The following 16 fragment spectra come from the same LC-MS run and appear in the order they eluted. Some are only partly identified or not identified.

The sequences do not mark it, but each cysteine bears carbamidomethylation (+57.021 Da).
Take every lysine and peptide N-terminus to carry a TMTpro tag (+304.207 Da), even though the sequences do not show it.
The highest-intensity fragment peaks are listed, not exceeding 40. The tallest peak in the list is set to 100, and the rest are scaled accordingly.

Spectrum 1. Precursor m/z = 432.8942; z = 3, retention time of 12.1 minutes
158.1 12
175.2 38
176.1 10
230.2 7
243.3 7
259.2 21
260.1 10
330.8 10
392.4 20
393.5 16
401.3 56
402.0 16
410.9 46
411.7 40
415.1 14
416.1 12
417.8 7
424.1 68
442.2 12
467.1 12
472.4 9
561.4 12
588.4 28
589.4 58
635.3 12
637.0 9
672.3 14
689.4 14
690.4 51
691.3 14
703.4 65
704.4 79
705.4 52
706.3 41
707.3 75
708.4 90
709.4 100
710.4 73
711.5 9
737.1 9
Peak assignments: 158.1 (y1-NH3), 175.2 (y1), 330.8 (b3^2), 442.2 (b1), 467.1 (y3)
Sequences that fit:
* HAM(+15.99)AVYER (probable)
Backbone bonds with an ion: 4 of 7
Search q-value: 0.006

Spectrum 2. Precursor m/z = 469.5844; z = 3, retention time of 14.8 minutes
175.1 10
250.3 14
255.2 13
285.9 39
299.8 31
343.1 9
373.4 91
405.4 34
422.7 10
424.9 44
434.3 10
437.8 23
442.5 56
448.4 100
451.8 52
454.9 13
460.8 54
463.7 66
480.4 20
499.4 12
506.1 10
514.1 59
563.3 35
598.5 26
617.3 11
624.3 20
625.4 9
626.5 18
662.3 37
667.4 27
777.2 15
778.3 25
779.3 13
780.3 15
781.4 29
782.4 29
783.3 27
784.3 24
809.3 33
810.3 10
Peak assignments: 175.1 (y1), 250.3 (b2^2), 299.8 (b3^2), 373.4 (b4^2), 405.4 (y7^2), 422.7 (b5^2), 442.5 (b1), 448.4 (y4), 454.9 (y8^2), 463.7 (precursor-H2O^3), 480.4 (b6^2), 499.4 (b2), 563.3 (y5), 598.5 (b3), 617.3 (b9^2), 662.3 (y6), 809.3 (y7), 810.3 (y7 M+1)
Sequences that fit:
* HGVM(+15.99)VDATTR (secure)
Backbone bonds with an ion: 7 of 9
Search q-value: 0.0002

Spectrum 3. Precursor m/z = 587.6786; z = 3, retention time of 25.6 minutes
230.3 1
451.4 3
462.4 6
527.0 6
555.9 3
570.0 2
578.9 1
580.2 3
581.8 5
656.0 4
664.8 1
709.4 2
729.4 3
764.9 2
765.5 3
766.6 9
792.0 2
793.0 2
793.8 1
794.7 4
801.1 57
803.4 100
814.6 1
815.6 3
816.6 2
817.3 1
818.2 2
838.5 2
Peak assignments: 451.4 (y1), 462.4 (b3^2), 527.0 (b4^2), 580.2 (y2), 581.8 (precursor-H2O^3), 656.0 (b6^2), 766.6 (a2), 794.7 (b2), 838.5 (y4)
Sequences that fit:
* GKEEEEK (probable)
Backbone bonds with an ion: 5 of 6
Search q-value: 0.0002

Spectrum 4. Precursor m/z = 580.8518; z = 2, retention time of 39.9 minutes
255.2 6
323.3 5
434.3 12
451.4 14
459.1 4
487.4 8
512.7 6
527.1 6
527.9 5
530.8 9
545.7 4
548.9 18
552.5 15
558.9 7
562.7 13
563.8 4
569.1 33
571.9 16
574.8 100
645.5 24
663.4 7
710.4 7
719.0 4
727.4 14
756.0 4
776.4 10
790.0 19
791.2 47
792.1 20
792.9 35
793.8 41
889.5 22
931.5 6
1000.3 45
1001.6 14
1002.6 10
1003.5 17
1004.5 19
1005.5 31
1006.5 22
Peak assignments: 255.2 (y2-NH3), 434.3 (b1), 571.9 (precursor-H2O^2), 645.5 (b3-H2O), 663.4 (b3), 710.4 (y6-NH3), 727.4 (y6), 776.4 (b4), 889.5 (b5)
Sequences that fit:
* ETQILPR (probable)
Backbone bonds with an ion: 4 of 6
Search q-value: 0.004

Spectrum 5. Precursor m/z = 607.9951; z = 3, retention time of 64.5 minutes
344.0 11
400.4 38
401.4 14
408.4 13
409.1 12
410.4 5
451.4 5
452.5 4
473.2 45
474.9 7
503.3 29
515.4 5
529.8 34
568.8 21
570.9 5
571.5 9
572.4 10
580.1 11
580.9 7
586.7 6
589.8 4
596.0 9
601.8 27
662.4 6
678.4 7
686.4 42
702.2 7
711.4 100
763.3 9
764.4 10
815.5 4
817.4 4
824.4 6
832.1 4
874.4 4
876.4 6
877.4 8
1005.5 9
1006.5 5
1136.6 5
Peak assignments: 344.0 (y6^2), 400.4 (y7-H2O^2), 409.1 (y7^2), 503.3 (b7^2), 515.4 (b2-NH3), 568.8 (b8^2), 572.4 (y5-NH3), 662.4 (a4), 686.4 (y6), 815.5 (b13-H2O^2), 817.4 (y7), 824.4 (b13^2), 874.4 (y8), 1005.5 (b7), 1006.5 (b7 M+1), 1136.6 (b8)
Sequences that fit:
* VQTGEEGMPLSTIR (probable)
Backbone bonds with an ion: 4 of 13
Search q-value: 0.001

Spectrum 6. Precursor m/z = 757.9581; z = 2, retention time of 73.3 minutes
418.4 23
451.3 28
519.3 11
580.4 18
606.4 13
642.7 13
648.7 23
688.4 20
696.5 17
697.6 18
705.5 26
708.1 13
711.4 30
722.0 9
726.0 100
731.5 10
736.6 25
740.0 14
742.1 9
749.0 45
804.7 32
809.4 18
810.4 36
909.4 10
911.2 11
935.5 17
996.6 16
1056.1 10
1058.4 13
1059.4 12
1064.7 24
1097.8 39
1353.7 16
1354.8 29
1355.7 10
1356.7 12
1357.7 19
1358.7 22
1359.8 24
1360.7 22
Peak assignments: 418.4 (b1), 451.3 (y1), 519.3 (b2), 580.4 (y2), 606.4 (b3), 705.5 (b4), 711.4 (y3), 749.0 (precursor-H2O^2), 804.7 (b5), 810.4 (y4), 909.4 (y5), 935.5 (b6), 996.6 (y6), 1064.7 (b7), 1097.8 (y7)
Sequences that fit:
* LTSVVMEK (secure)
Backbone bonds with an ion: 7 of 7
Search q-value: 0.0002

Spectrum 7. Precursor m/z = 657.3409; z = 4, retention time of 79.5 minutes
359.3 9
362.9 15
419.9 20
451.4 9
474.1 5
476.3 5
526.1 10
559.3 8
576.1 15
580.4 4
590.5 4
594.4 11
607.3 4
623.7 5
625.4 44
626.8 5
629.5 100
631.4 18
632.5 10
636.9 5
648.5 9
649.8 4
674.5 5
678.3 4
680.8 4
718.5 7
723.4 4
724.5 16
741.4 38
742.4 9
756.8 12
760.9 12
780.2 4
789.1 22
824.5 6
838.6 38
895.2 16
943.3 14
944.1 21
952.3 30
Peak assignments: 359.3 (y3), 362.9 (y6^2), 474.1 (y4), 594.4 (b3), 629.5 (y17^3), 631.4 (y11^2), 674.5 (b10-H2O^2), 680.8 (y12^2), 723.4 (b4-H2O), 724.5 (y6 or y13^2), 741.4 (b4 or y20^3), 789.1 (y14^2), 838.6 (y15^2 or b5), 895.2 (y16^2), 943.3 (b15-H2O^2 or y17^2), 952.3 (b15^2)
Sequences that fit:
* TSTFPIVESVVHEGDLHDPSR (secure)
Backbone bonds with an ion: 9 of 20
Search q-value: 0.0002

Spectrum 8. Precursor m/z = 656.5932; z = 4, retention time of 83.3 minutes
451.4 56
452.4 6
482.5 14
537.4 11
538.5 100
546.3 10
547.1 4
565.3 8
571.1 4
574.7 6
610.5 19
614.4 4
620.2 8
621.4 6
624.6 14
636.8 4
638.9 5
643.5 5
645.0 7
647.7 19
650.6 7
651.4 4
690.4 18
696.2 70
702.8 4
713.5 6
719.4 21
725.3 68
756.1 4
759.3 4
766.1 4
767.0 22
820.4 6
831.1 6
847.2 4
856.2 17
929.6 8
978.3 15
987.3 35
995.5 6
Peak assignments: 451.4 (y1), 452.4 (y1 M+1), 482.5 (b6^2), 538.5 (y2), 610.5 (b9^2), 647.7 (b3), 756.1 (b11^2), 767.0 (y11^2), 831.1 (y12^2), 856.2 (b13^2), 929.6 (b14^2), 978.3 (b15-H2O^2), 987.3 (b15^2)
Sequences that fit:
* QTIDNSQGAYQEAFDISK (secure)
Backbone bonds with an ion: 10 of 17
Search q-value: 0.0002

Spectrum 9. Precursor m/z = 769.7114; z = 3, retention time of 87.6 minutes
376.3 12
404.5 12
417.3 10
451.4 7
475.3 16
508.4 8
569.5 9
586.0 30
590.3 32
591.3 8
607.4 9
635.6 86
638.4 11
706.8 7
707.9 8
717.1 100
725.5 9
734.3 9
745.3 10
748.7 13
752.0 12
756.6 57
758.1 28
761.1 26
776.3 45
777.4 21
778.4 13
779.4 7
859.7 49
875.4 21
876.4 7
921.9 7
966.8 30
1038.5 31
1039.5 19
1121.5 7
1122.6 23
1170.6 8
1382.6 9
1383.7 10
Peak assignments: 376.3 (a1 or y3), 475.3 (y4), 569.5 (y9^2), 586.0 (b9^2), 590.3 (y5), 591.3 (y5 M+1), 635.6 (b10^2), 638.4 (b3), 707.9 (b11-H2O^2), 717.1 (b11^2), 725.5 (b4), 748.7 (y13^2), 776.3 (y6), 777.4 (y6 M+1), 859.7 (b13^2), 875.4 (y7), 876.4 (y7 M+1), 966.8 (b15^2), 1038.5 (y8), 1039.5 (y8 M+1), 1170.6 (b9)
Sequences that fit:
* VYASSGDGEVYVWDVNSR (secure)
Backbone bonds with an ion: 10 of 17
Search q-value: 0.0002

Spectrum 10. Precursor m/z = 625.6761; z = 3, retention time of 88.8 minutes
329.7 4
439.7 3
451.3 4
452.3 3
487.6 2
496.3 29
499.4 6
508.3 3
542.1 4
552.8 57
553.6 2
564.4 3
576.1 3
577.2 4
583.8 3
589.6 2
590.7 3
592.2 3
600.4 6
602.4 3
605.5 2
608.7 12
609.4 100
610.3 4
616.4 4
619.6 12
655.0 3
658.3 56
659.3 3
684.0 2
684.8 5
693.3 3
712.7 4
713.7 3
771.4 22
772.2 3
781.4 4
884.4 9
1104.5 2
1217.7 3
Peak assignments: 329.7 (y6^2), 496.3 (b7^2), 499.4 (y9^2), 552.8 (b8^2), 592.2 (b3), 600.4 (b9-H2O^2), 609.4 (b9^2), 619.6 (precursor-H2O^3), 658.3 (y6), 659.3 (y6 M+1), 693.3 (b4), 771.4 (y7), 884.4 (y8), 1104.5 (b8), 1217.7 (b9)
Sequences that fit:
* DDGTGQLLLPLSDAR (probable)
Backbone bonds with an ion: 6 of 14
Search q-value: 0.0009

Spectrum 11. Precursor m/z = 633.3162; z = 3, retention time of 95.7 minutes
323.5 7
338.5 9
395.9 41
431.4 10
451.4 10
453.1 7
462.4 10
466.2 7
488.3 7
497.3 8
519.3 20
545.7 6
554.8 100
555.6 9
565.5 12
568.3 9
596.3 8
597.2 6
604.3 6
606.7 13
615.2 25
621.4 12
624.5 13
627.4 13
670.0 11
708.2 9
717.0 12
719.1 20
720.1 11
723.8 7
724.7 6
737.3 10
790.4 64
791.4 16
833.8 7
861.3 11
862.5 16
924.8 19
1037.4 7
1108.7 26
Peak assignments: 395.9 (y6^2), 431.4 (y7^2), 462.4 (b4^2), 466.2 (y3), 488.3 (y8^2), 519.3 (b5^2), 545.7 (b6-H2O^2), 554.8 (b6^2), 565.5 (y4), 604.3 (b2-H2O), 627.4 (precursor-H2O^3), 717.0 (b9^2), 737.3 (b3), 790.4 (y6), 791.4 (y6 M+1), 861.3 (y7), 862.5 (b11^2), 1037.4 (b5), 1108.7 (b6)
Sequences that fit:
* WMDWNAPQVQYR (secure)
Backbone bonds with an ion: 7 of 11
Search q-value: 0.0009

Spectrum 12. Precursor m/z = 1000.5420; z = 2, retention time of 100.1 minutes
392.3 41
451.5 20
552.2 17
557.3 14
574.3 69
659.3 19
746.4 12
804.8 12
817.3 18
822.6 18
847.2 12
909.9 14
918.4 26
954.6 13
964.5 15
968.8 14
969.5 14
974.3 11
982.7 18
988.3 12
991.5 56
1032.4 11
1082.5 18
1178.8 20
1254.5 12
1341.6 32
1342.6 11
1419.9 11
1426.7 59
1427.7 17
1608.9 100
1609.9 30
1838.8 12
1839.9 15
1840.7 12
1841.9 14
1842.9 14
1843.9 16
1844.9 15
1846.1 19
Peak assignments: 392.3 (b1), 557.3 (y5-NH3), 574.3 (y5), 659.3 (b4), 746.4 (y7), 804.8 (y15^2), 817.3 (y8), 822.6 (b5), 918.4 (y9), 969.5 (b6), 991.5 (precursor-H2O^2), 1082.5 (b7), 1341.6 (y12), 1342.6 (y12 M+1), 1426.7 (b11), 1427.7 (b11 M+1), 1608.9 (y15), 1609.9 (y15 M+1)
Sequences that fit:
* SPGLYFLTAGDQGTLR (secure)
Backbone bonds with an ion: 8 of 15
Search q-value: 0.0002

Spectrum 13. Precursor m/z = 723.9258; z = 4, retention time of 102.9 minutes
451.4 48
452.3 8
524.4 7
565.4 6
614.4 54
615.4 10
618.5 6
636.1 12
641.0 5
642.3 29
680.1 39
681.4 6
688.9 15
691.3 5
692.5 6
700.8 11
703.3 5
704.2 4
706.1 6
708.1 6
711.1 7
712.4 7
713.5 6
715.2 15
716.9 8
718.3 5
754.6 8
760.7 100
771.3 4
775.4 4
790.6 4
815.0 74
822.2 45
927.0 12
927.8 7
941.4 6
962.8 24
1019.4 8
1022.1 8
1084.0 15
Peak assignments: 451.4 (y1), 452.3 (y1 M+1), 614.4 (y2), 615.4 (y2 M+1), 680.1 (b10^2), 771.3 (b5-NH3), 822.2 (b12^2), 927.0 (b14^2), 962.8 (b15^2), 1084.0 (b17^2)
Sequences that fit:
* GQNALVELQTQRPIALELYK (probable)
Backbone bonds with an ion: 7 of 19
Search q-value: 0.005

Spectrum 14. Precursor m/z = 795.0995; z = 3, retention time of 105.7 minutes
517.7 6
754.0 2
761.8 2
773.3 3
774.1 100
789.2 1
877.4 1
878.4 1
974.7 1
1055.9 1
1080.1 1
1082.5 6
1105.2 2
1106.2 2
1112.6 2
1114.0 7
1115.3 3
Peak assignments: 517.7 (y8^2), 1105.2 (b16^2)
Sequences that fit:
* M(+15.99)APEEIIMDRPFLFVVR (uncertain)
* MAPEEIIM(+15.99)DRPFLFVVR (outside chance)
The fragments leave the site open.

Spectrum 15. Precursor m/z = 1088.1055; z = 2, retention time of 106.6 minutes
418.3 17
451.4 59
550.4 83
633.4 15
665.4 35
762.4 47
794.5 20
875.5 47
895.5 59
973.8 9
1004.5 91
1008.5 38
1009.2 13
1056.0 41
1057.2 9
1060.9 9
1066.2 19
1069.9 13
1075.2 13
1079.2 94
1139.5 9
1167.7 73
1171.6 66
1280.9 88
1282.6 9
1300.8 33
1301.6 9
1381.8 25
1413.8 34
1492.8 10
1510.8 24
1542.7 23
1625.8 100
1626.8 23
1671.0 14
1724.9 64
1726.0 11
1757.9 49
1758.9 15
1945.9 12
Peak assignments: 418.3 (b1), 451.4 (y1), 550.4 (y2), 633.4 (b3), 665.4 (y3), 762.4 (b4), 794.5 (y4), 875.5 (b5), 895.5 (y5), 1004.5 (b6), 1008.5 (y6), 1079.2 (precursor-H2O^2), 1139.5 (a7), 1167.7 (b7), 1171.6 (y7), 1280.9 (b8), 1282.6 (y8-H2O), 1300.8 (y8), 1301.6 (y8 M+1), 1381.8 (b9), 1413.8 (y9), 1492.8 (b10-H2O), 1510.8 (b10), 1542.7 (y10), 1625.8 (b11), 1626.8 (b11 M+1), 1671.0 (y11), 1724.9 (b12), 1726.0 (b12 M+1), 1757.9 (y12), 1758.9 (y12 M+1)
Sequences that fit:
* LSQELEYLTEDVK (secure)
Backbone bonds with an ion: 12 of 12
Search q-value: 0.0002

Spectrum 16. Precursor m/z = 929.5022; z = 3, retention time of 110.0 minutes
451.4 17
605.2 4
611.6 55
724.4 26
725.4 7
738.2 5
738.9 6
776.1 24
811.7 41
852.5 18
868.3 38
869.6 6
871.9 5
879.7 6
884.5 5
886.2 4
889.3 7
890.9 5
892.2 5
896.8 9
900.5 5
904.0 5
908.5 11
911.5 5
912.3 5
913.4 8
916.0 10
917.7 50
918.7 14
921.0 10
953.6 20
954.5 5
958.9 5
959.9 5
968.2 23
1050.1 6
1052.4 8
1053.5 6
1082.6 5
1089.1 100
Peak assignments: 451.4 (y1), 611.6 (y2), 724.4 (y3), 725.4 (y3 M+1), 776.1 (b11^2), 811.7 (b12^2), 852.5 (y4), 868.3 (b13^2 or b5), 908.5 (b14-H2O^2), 917.7 (b14^2), 953.6 (y5), 954.5 (y5 M+1), 968.2 (b15^2)
Sequences that fit:
* M(+15.99)SSELFTLTYGALVTQLCK (probable)
Backbone bonds with an ion: 7 of 18
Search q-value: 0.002

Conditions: Biological source: Homo sapiens. Conditions of this sample: material: cultured cells; health: pancreatic ductal adenocarcinoma (KRAS mutant); extract: total peptides (global proteome); multiplexed conditions: SCH772984 1 uM vs vehicle (DMSO), 1 h and 24 h; fraction: 16. The protease here was trypsin. Spectra were acquired by CID fragmentation; the instrument was Orbitrap Fusion Lumos. Low-resolution MS/MS; allow 0.5 m/z on fragment masses.